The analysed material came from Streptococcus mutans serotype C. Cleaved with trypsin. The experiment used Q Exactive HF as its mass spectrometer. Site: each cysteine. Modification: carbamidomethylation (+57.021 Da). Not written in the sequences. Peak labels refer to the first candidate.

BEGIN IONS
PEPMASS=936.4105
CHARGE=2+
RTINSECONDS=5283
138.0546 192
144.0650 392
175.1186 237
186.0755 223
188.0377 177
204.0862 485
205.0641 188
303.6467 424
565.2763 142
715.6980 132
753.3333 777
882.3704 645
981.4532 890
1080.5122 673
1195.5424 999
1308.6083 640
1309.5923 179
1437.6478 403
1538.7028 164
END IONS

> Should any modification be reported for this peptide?
Yes, it has oxidation on M2.

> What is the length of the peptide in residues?
The peptide has 16 residues.

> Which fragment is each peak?
175.12: y1+
205.06: b2+
565.28: y4+
753.33: y6+
882.37: y7+
981.45: y8+
1080.51: y9+
1195.54: y10+
1308.61: y11+
1437.65: y12+
1538.70: y13+

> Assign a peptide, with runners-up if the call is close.
GM[Oxidation]ETELDVVEGMQFDR 0.99

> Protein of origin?
Chaperonin GroEL (groEL, Q8CWW6), residues 180 to 195.

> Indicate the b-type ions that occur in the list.
b2.